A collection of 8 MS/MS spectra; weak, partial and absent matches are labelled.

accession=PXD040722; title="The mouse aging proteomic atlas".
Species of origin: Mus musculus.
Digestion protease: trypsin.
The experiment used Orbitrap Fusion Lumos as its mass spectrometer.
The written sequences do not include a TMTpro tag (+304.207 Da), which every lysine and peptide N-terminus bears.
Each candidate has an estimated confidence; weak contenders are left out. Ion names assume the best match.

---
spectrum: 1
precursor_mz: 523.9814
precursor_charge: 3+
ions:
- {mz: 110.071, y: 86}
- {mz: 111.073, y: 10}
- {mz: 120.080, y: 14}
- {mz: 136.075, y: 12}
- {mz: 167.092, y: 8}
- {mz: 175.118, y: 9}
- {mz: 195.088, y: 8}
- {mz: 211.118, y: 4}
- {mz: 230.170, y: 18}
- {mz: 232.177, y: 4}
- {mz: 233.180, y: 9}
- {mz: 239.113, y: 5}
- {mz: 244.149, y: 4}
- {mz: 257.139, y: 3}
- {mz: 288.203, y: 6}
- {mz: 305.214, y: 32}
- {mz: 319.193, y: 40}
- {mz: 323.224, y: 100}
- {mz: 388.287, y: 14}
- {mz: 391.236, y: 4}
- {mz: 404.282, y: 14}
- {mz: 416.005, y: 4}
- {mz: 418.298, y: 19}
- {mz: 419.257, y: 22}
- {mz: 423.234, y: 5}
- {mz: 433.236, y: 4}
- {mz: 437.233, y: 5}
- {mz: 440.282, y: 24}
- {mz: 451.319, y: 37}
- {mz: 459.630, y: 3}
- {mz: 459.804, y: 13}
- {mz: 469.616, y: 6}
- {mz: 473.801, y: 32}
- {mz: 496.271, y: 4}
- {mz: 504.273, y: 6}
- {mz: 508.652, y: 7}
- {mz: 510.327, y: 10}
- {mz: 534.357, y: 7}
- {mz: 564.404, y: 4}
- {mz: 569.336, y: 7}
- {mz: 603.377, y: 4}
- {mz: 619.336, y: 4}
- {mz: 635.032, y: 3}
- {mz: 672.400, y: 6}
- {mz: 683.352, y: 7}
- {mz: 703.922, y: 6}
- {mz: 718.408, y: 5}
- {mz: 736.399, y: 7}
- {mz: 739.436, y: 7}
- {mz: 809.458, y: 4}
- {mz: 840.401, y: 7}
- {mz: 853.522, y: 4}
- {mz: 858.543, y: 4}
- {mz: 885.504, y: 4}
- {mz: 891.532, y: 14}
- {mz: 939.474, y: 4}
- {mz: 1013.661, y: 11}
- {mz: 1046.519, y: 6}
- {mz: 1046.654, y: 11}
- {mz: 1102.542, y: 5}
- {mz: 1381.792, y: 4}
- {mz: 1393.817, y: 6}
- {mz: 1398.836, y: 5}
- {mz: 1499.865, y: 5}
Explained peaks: no assignments
Match: unassigned

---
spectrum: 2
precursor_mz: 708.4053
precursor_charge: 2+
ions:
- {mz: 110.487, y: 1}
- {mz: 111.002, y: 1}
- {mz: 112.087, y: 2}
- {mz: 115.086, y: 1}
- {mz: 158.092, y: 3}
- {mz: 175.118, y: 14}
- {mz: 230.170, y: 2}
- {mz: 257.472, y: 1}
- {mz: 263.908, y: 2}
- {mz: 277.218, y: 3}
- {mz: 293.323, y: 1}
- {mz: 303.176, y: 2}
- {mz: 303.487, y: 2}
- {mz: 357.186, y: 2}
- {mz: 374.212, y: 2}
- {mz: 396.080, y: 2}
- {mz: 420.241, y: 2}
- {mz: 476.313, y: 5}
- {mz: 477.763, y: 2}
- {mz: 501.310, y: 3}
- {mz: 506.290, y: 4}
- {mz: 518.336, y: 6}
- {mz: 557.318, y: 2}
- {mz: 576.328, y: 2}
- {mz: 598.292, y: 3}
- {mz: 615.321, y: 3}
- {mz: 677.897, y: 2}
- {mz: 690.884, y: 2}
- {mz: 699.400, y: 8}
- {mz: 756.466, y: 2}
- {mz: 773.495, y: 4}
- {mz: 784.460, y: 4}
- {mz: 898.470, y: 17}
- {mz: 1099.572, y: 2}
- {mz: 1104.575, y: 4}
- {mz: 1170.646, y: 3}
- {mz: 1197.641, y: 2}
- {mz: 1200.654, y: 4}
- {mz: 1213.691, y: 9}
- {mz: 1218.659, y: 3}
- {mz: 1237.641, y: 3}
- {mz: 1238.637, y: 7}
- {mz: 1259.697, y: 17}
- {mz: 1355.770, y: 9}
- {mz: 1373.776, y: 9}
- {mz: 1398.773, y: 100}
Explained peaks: no assignments
Match: not identified

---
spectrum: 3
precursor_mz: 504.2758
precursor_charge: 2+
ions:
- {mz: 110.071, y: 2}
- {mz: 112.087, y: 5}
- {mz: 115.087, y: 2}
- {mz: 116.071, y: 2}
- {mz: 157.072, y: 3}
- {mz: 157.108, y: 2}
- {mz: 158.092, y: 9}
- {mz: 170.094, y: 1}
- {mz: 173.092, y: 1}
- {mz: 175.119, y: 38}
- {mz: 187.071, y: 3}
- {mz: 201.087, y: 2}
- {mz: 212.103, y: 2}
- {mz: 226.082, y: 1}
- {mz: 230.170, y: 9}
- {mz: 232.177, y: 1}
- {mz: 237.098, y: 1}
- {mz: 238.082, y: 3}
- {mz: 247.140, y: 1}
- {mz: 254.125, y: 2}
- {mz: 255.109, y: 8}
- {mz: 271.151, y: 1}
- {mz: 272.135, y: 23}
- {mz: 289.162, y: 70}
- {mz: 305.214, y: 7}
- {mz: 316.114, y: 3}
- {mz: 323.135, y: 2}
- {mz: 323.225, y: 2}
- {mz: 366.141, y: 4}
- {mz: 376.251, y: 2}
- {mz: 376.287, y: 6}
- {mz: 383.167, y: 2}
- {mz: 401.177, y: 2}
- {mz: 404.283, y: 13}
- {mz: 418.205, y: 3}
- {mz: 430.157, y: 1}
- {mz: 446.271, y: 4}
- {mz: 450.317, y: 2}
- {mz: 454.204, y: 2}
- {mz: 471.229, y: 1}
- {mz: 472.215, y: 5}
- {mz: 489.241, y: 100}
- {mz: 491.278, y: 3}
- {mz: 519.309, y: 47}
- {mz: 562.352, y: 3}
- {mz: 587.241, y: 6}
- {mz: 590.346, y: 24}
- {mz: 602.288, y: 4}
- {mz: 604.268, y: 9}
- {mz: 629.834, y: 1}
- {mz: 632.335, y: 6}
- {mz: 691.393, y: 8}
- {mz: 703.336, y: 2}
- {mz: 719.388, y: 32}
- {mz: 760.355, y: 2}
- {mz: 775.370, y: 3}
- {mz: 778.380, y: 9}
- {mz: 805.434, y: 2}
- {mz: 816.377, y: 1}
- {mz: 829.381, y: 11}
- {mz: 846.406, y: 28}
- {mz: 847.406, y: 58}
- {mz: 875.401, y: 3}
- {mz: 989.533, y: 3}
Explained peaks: no assignments
Match: unidentified

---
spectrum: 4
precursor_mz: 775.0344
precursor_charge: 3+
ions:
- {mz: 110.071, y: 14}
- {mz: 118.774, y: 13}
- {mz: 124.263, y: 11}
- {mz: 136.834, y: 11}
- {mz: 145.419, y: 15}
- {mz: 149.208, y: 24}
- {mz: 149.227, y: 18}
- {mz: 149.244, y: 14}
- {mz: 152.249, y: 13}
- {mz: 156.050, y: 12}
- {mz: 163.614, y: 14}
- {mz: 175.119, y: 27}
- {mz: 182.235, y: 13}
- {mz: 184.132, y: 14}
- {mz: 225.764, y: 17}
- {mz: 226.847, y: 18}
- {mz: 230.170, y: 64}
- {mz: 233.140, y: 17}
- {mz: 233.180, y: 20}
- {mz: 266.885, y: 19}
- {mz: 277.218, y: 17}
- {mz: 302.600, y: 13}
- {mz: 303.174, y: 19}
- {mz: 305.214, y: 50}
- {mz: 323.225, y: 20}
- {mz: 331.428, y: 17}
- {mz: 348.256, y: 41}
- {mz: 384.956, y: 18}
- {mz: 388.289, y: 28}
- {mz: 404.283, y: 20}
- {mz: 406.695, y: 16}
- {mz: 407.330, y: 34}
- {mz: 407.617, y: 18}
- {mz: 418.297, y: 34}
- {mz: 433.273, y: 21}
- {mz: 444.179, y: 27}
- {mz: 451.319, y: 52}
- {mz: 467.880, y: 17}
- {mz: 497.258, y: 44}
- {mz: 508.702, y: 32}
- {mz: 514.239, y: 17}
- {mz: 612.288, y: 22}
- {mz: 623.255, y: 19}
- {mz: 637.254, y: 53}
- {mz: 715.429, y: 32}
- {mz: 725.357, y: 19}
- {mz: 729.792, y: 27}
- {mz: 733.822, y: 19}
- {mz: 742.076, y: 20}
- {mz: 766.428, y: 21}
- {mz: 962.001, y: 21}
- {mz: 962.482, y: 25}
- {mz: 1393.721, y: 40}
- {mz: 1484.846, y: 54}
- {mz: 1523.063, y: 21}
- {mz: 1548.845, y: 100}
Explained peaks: no assignments
Match: unknown

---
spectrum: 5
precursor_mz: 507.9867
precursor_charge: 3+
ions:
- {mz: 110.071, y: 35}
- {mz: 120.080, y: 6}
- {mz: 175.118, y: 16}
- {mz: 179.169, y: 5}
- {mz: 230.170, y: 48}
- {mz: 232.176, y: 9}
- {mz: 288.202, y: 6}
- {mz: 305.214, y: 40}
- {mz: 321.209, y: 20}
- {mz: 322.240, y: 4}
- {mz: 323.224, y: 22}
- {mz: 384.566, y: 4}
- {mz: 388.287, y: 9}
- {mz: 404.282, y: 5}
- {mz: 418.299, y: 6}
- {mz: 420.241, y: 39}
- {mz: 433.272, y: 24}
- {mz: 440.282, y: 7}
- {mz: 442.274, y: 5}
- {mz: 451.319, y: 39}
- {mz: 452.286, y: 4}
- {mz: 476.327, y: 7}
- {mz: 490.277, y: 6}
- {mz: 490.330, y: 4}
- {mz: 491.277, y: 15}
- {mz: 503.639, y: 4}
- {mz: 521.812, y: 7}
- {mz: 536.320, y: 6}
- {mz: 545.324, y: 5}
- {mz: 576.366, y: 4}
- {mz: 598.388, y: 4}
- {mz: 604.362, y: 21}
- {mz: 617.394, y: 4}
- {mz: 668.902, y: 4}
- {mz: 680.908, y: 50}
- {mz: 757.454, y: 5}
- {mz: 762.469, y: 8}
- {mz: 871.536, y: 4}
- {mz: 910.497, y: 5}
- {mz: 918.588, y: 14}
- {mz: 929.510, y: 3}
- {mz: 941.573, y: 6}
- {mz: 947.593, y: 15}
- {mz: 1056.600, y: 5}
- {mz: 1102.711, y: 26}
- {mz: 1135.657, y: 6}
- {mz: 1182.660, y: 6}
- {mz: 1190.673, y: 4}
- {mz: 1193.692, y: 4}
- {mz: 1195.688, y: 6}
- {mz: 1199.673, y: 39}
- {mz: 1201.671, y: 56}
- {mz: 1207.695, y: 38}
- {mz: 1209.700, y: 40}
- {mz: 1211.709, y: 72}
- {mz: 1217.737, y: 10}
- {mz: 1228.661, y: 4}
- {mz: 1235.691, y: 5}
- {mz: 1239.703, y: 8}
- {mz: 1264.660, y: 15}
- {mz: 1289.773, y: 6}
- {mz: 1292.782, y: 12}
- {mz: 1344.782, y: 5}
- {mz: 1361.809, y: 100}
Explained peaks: no assignments
Match: unknown

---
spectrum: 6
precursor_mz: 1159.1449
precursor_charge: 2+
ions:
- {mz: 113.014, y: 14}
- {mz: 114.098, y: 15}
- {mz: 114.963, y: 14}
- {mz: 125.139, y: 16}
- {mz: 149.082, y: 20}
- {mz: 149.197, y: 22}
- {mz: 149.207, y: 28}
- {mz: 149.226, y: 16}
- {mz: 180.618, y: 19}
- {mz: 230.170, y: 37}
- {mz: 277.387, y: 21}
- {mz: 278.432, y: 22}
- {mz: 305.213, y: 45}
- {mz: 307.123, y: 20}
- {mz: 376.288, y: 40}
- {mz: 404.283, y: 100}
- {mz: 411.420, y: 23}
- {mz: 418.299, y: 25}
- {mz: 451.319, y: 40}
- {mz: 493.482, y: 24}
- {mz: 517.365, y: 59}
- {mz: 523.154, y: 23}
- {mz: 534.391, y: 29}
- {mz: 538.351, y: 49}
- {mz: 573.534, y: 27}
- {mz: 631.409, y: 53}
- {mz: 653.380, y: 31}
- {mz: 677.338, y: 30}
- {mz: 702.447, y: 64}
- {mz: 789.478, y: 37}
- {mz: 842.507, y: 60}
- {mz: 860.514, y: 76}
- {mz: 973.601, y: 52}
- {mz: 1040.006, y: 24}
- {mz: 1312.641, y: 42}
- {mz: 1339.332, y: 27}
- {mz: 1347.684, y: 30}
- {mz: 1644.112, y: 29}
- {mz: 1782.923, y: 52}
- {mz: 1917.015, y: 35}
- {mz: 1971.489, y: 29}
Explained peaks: no assignments
Match: no reliable match

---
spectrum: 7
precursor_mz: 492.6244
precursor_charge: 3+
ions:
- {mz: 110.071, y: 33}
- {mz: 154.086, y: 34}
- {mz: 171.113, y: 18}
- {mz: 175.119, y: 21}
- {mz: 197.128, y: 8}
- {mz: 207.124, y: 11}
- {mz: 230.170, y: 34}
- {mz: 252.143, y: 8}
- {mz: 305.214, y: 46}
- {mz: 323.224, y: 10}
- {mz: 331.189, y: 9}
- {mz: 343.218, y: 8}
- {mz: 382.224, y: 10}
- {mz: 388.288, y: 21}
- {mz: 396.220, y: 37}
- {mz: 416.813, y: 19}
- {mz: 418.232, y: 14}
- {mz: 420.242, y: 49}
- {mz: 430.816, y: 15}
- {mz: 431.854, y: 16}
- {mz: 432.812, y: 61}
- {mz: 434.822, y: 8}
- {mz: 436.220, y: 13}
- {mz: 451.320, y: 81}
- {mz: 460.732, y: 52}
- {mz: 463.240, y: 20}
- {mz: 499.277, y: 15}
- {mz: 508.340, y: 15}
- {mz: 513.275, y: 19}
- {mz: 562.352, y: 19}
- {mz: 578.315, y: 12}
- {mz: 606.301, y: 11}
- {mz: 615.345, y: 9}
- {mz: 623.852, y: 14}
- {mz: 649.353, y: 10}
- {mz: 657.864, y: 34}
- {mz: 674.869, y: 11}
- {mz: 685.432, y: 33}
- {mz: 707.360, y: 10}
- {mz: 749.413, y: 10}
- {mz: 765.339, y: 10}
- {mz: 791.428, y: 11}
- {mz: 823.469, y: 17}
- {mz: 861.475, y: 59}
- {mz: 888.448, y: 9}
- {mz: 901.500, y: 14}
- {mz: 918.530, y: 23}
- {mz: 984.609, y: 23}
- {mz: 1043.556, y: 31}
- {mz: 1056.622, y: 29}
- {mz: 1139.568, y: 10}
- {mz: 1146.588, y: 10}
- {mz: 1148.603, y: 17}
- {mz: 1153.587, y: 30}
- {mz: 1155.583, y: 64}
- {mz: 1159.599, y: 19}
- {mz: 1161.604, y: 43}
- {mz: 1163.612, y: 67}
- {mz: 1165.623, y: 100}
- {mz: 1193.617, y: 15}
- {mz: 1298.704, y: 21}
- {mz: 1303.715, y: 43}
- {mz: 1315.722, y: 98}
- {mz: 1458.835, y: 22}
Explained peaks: no assignments
Match: unidentified

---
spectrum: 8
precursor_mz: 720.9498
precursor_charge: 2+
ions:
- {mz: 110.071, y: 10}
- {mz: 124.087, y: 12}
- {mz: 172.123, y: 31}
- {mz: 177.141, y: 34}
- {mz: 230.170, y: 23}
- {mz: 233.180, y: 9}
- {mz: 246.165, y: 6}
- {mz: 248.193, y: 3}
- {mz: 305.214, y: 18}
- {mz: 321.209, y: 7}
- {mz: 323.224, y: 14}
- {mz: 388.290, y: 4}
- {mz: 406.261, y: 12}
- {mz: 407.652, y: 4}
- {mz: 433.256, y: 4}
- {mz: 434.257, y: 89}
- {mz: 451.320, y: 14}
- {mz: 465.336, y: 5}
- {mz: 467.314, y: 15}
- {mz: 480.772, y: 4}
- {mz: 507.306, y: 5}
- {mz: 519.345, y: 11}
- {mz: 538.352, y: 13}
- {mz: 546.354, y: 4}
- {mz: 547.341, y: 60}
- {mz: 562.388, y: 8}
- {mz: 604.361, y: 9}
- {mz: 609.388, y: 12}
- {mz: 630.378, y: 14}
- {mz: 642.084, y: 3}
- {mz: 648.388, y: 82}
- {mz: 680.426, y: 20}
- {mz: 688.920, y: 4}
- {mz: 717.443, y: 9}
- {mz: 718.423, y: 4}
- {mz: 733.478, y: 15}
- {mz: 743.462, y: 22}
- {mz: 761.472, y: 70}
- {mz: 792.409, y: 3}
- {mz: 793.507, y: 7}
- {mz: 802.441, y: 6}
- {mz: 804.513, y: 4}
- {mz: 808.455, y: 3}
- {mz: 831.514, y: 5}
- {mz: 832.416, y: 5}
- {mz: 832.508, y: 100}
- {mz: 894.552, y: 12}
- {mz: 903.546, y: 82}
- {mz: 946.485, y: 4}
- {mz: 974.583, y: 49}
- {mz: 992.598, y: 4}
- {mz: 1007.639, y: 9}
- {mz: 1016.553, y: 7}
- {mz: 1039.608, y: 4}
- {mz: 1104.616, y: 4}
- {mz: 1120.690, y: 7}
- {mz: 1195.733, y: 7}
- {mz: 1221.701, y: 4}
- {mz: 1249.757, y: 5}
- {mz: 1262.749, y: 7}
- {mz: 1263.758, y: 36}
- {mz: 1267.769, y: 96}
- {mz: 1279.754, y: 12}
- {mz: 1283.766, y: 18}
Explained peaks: 305.214 cleaved tag, 406.261 b1, 451.320 y1, 519.345 b2, 538.352 y2, 609.388 y3, 630.378 b3-H2O, 648.388 b3, 680.426 y4, 733.478 a4, 743.462 b4-H2O, 761.472 b4, 793.507 y5, 804.513 a5, 832.508 b5, 903.546 b6
Match: TLELAASK
Estimated confidence: 0.65
Other contenders: TLLEAASK (0.10); none of these (0.25)
The peaks leave doubt about the order of one residue pair.